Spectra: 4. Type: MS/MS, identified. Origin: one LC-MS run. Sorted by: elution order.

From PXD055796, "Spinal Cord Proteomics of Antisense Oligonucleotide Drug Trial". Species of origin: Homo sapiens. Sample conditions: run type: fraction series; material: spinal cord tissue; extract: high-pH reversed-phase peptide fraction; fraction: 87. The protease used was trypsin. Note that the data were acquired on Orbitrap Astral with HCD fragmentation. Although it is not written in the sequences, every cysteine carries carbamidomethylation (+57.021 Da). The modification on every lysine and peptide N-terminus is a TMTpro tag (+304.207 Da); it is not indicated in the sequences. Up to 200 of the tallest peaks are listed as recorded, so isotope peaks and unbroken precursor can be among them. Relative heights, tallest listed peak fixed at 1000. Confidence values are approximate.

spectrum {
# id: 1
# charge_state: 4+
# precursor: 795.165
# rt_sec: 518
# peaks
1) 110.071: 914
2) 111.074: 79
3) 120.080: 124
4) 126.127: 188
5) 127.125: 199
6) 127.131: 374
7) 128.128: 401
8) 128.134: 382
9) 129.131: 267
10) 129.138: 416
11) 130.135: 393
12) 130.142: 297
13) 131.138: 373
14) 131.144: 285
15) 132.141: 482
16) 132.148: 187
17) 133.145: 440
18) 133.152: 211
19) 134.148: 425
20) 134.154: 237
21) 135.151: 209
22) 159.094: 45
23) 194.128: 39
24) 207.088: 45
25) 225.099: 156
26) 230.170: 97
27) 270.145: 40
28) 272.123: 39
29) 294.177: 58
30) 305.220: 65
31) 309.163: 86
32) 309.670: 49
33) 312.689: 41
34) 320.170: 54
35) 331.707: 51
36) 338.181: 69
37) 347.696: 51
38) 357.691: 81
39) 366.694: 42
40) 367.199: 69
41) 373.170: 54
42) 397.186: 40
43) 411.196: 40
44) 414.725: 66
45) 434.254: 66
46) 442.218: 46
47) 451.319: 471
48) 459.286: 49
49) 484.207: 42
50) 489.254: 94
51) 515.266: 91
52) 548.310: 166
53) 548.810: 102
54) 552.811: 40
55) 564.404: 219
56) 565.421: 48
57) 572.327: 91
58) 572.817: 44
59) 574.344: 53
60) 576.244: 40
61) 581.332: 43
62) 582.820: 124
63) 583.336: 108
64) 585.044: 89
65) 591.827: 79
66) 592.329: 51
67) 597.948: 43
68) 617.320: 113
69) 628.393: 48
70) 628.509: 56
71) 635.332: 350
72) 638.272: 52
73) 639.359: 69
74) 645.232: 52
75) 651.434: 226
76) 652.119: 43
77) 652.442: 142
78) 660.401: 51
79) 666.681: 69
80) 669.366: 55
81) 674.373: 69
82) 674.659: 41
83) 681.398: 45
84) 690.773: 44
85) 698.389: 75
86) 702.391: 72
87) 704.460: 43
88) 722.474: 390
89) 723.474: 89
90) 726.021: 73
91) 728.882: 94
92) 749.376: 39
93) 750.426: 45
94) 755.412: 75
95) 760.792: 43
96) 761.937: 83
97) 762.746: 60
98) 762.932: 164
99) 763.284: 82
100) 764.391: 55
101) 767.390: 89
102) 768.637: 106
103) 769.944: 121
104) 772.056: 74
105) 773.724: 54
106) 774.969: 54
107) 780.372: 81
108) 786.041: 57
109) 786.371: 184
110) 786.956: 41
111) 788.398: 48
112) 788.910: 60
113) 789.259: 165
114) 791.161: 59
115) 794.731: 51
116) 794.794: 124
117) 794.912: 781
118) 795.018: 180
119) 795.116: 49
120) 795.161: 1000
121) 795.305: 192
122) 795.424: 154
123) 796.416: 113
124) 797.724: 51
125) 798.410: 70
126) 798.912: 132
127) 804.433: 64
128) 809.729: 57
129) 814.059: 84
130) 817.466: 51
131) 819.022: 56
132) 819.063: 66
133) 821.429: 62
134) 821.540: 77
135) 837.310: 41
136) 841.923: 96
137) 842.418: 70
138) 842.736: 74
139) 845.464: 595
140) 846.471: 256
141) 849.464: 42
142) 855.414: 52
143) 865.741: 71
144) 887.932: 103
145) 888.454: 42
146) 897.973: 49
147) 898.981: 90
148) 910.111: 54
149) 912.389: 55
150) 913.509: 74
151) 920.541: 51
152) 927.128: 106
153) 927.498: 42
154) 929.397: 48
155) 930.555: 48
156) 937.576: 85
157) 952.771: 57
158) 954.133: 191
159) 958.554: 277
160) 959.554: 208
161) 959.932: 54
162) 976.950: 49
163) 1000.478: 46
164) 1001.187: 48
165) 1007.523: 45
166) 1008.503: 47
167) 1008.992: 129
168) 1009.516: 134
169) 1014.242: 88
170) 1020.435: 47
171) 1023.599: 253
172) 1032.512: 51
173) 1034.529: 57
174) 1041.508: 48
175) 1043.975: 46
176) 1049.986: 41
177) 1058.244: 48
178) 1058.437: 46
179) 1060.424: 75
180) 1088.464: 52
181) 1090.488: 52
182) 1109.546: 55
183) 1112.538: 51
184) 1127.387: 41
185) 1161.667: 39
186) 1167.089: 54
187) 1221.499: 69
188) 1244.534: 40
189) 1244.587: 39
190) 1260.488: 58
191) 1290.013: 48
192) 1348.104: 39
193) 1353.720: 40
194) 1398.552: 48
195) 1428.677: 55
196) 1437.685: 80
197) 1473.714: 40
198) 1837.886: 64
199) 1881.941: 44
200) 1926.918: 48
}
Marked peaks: 110.071: imm H | 845.464: b5 | 132.141: reporter ion | 451.319: y1 | 133.145: reporter ion | 134.148: reporter ion | 129.138: reporter ion | 128.128: reporter ion | 130.135: reporter ion | 722.474: y4 | 128.134: reporter ion | 127.131: reporter ion | 131.138: reporter ion | 635.332: b3 | 130.142: reporter ion | 131.144: reporter ion | 958.554: b6 | 129.131: reporter ion | 846.471: b5 isotope | 1023.599: y7 | 134.154: reporter ion | 651.434: y3 | 564.404: y2 | 133.152: reporter ion | 135.151: reporter ion | 959.554: b6 isotope | 127.125: reporter ion | 126.127: reporter ion | 132.148: reporter ion | 548.310: b7(2+) | 225.099: int. HS | 652.442: y3 isotope | 798.912: b12-NH3(2+) | 582.820: b8-H2O(2+) | 617.320: b3-H2O | 548.810: b7(2+) isotope | 572.327: y8-NH3(2+) | 723.474: y4 isotope | 591.827: b8(2+) | 111.074: imm H isotope | 821.540: y5 | 798.410: b12-H2O(2+) | 338.181: int. LHS | 639.359: b9-H2O(2+) | 434.254: b1 | 1109.546: y17(2+) | 373.170: int. SDVA | 320.170: int. LHS-H2O | 592.329: b8(2+) isotope | 1032.512: y16-NH3(2+) | 930.555: a6 | 1008.503: b15(2+) | 207.088: int. HS-H2O | 704.460: y4-H2O
Peptide matches:
#1 ENSPLLHSICSACLEHSDVASLK with an M+2 precursor [almost certain]
Chemical formula: C123[13C]14H225N33[15N]4O44S2 | Calculated monoisotopic mass: 3174.6299 Da | Matched intensity: 51% | Residues the ladder does not order: N2-S3, P4-L5, I9-E15, S17-D18

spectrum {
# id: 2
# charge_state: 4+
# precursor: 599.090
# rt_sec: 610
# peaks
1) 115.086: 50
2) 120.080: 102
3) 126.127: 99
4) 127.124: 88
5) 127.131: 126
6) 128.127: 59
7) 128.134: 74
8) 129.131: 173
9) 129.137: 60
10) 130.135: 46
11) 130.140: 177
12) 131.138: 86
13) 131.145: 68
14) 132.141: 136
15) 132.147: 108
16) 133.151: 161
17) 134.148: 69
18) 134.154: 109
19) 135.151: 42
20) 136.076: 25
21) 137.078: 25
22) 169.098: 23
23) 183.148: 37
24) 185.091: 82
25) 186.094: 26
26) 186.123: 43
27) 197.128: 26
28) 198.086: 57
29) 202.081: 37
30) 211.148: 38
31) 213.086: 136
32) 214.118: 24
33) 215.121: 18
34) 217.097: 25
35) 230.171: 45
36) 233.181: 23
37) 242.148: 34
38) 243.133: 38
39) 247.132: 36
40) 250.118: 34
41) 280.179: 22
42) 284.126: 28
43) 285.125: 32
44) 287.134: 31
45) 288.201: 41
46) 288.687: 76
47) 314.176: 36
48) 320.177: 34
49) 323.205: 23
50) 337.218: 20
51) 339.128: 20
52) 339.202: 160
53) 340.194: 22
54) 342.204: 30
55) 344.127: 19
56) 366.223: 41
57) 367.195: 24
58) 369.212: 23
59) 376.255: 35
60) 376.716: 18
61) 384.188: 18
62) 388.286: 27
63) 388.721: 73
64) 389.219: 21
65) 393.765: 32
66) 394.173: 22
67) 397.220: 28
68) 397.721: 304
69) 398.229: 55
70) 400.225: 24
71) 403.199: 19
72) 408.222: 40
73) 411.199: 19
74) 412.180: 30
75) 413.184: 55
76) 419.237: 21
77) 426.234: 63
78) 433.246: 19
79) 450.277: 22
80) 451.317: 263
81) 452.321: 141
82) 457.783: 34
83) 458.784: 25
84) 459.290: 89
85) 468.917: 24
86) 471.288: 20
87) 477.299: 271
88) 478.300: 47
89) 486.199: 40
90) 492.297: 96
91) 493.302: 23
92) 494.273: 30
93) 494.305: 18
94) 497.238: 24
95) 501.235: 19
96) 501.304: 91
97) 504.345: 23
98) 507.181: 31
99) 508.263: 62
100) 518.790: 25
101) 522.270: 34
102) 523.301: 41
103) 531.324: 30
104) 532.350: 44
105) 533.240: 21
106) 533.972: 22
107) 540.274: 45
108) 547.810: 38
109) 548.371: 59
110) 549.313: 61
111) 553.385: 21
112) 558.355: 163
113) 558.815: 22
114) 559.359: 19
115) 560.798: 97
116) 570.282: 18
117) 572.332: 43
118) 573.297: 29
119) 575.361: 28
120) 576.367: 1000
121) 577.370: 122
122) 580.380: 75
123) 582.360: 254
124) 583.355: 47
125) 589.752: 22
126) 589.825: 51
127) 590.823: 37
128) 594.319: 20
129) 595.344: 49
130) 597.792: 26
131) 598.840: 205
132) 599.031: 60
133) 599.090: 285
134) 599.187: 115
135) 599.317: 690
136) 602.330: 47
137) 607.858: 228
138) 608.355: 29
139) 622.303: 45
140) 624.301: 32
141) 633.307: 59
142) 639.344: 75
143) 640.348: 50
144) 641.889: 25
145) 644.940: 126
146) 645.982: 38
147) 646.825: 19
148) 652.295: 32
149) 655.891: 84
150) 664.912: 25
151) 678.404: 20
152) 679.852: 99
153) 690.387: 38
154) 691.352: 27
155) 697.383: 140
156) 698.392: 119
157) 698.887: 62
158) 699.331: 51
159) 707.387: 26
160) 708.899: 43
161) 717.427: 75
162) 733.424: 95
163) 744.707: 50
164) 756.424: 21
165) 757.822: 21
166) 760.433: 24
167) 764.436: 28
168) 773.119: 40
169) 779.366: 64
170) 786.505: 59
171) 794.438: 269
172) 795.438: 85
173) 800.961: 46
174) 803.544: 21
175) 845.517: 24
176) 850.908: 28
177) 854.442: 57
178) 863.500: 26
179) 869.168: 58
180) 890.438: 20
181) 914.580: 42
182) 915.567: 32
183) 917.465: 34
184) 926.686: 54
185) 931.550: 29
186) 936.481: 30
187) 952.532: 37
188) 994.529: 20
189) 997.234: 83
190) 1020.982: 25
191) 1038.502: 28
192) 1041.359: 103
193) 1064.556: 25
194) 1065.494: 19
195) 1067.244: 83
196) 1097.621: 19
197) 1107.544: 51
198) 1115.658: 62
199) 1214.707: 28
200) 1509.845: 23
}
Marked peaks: 576.367: b3 | 397.721: y4(2+) | 599.090: p(4+) isotope | 477.299: b2 | 794.438: y4 | 451.317: y1 | 582.360: y2 | 598.840: p(4+) | 130.140: reporter ion | 129.131: reporter ion | 558.355: b3-H2O | 133.151: reporter ion | 339.202: int. PLQ | 452.321: y1 isotope | 697.383: y3 | 213.086: int. PD | 132.141: reporter ion | 127.131: reporter ion | 577.370: b3 isotope | 698.392: y3 isotope | 134.154: reporter ion | 132.147: reporter ion | 126.127: reporter ion | 459.290: b2-H2O | 127.124: reporter ion | 131.138: reporter ion | 795.438: y4 isotope | 185.091: int. PD-CO | 639.344: int. PLQSNV | 128.134: reporter ion | 388.721: y4-H2O(2+) | 134.148: reporter ion | 131.145: reporter ion | 426.234: int. PLQS | 1115.658: b8 | 129.137: reporter ion | 548.371: a3 | 128.127: reporter ion | 786.505: b5 | 589.825: y8(2+) | 640.348: int. PLQSNV isotope | 478.300: b2 isotope | 130.135: reporter ion | 540.274: int. PLQSN | 186.123: int. NV-CO | 135.151: reporter ion | 914.580: b6 | 243.133: int. IE | 202.081: int. SN | 376.255: b1 | 242.148: int. LQ | 342.204: int. VIE | 284.126: int. APD | 1214.707: b9 | 186.094: int. PD-CO isotope | 197.128: int. VP | 214.118: int. NV | 169.098: int. AP | 1509.845: b12-H2O | 340.194: y3-H2O(2+) | 389.219: y4-H2O(2+) isotope | 344.127: int. PDM | 433.246: y5(2+) | 1097.621: b8-H2O | 559.359: b3-H2O isotope
Peptide matches:
#1 ATVPLQSNVIEAAPDMK with an M+1 precursor [almost certain]
Chemical formula: C93[13C]14H180N22[15N]4O32S | Calculated monoisotopic mass: 2391.3329 Da | Matched intensity: 53% | Residues the ladder does not order: P4-L5, S7-N8, I10-A12

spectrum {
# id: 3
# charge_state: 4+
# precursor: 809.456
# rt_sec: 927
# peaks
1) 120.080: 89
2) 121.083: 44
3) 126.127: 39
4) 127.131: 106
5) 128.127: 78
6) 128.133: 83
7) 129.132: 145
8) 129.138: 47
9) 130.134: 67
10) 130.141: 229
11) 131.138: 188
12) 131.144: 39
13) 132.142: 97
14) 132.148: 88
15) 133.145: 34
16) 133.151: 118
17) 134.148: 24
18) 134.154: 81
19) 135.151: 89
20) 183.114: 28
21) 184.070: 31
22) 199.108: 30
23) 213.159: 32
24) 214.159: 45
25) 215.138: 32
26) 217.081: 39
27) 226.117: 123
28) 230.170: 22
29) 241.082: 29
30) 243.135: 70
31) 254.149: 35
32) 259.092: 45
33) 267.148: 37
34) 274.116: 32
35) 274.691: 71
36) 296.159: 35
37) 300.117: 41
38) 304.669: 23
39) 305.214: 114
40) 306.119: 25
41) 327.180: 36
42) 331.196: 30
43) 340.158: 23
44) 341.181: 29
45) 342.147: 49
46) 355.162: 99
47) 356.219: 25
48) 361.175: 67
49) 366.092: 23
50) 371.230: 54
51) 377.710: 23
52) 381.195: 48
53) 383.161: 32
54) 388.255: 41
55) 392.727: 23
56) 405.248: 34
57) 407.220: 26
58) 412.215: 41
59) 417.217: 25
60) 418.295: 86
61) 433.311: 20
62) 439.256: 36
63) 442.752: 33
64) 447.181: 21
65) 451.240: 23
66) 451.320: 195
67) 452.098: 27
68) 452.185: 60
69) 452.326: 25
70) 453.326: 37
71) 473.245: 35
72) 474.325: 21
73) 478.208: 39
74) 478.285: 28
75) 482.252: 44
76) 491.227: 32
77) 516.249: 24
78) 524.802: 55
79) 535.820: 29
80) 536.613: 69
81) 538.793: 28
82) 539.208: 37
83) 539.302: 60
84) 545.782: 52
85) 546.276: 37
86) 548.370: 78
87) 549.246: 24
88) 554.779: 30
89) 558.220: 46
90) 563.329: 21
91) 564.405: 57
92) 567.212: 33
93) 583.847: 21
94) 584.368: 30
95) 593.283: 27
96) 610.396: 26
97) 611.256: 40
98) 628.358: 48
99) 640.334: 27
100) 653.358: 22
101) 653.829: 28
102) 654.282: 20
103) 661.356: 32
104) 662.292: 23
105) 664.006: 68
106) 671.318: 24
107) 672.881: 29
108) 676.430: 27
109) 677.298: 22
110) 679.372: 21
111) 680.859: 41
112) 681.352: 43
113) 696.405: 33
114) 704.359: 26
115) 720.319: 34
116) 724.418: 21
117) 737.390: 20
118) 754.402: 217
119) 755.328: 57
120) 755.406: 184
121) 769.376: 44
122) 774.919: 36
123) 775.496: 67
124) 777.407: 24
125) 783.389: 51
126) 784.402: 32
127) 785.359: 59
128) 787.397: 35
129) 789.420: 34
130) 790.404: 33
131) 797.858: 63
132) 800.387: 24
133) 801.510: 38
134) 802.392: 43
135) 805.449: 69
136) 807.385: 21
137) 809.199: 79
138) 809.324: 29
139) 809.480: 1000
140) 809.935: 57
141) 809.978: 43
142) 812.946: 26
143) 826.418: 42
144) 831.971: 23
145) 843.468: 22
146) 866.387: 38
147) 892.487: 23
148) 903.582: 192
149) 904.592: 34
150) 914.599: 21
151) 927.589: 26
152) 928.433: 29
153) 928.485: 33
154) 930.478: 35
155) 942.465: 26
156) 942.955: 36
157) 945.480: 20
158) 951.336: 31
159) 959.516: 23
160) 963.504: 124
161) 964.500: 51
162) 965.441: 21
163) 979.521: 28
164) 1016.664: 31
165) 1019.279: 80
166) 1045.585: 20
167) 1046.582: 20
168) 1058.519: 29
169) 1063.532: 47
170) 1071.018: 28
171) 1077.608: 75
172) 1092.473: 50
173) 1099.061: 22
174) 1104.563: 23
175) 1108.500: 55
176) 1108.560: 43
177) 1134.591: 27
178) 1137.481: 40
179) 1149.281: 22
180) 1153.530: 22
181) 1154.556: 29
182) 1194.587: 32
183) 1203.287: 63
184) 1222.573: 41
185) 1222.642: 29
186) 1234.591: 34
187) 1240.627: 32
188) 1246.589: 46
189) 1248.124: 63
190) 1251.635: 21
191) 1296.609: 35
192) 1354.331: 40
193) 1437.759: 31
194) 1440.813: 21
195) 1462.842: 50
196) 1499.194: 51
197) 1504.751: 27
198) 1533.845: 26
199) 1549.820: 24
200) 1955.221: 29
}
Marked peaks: 130.141: reporter ion | 754.402: b4 | 451.320: y1 | 903.582: y5 | 131.138: reporter ion | 755.406: b4 isotope | 129.132: reporter ion | 133.151: reporter ion | 305.214: whole tag | 127.131: reporter ion | 132.142: reporter ion | 135.151: reporter ion | 132.148: reporter ion | 128.133: reporter ion | 134.154: reporter ion | 128.127: reporter ion | 130.134: reporter ion | 564.405: y2 | 129.138: reporter ion | 1108.560: b7 | 126.127: reporter ion | 131.144: reporter ion | 133.145: reporter ion | 904.592: y5 isotope | 1016.664: y6 | 979.521: b6 | 452.326: y1 isotope | 134.148: reporter ion | 653.358: b3 | 433.311: y1-H2O
Peptide matches:
#1 NAYTPQEIVGGIPDSEQLLPELLK with an M+2 precursor [highly likely]
Chemical formula: C134[13C]14H240N30[15N]4O45 | Calculated monoisotopic mass: 3231.7888 Da | Matched intensity: 27% | Residues the ladder does not order: N1-Y3, P5-Q6, I8-L18, P20-L22

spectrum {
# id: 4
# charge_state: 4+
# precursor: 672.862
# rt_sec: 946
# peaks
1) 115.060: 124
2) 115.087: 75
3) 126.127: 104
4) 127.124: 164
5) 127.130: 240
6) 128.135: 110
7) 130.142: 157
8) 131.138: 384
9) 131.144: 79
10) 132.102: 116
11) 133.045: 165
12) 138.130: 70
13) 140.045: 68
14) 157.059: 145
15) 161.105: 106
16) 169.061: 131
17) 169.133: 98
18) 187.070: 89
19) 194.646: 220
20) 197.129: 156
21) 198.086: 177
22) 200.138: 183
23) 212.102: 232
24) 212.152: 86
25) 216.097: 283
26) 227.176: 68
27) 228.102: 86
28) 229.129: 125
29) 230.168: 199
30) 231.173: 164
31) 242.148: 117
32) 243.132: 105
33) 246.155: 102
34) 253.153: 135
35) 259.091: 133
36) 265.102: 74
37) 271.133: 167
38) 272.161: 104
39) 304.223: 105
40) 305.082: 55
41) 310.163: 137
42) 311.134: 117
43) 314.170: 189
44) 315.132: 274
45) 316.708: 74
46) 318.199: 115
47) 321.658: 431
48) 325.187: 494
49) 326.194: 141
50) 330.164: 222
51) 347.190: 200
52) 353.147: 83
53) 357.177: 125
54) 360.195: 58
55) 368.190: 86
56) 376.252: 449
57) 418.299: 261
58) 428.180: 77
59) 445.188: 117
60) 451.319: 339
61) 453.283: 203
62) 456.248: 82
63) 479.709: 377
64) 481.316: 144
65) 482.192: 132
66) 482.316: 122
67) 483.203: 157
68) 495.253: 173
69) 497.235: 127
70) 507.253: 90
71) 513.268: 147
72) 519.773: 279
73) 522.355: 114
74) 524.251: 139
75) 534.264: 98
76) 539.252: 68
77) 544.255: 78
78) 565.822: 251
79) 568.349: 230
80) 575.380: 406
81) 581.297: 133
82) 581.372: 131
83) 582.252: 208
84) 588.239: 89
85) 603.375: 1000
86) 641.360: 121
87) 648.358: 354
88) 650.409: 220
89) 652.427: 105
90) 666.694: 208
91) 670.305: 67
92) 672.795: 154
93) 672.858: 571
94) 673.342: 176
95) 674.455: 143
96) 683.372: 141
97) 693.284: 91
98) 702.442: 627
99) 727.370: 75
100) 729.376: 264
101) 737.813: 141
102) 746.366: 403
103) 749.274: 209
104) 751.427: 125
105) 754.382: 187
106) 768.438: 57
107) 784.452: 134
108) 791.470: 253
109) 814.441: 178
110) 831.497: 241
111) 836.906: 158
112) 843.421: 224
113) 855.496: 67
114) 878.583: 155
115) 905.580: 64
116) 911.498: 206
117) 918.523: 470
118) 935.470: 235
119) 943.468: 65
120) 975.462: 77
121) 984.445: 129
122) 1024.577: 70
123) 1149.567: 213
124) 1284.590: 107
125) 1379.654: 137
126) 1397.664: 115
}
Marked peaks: 603.375: b3 | 702.442: b4 | 376.252: b1 | 575.380: a3 | 131.138: reporter ion | 127.130: reporter ion | 330.164: y3-NH3 | 347.190: y3 | 127.124: reporter ion | 130.142: reporter ion | 784.452: y7 | 242.148: y2-H2O | 128.135: reporter ion | 243.132: y2-NH3 | 126.127: reporter ion | 131.144: reporter ion | 855.496: y8
Peptide matches:
#1 ALNVEPDGTGLTCSLAPNIISQL with an M+1 precursor [highly likely]
Chemical formula: C110[13C]7H196N28[15N]2O39S | Calculated monoisotopic mass: 2686.4172 Da | Matched intensity: 21% | Residues the ladder does not order: L2-N3, E5-L15, P17-I20, S21-L23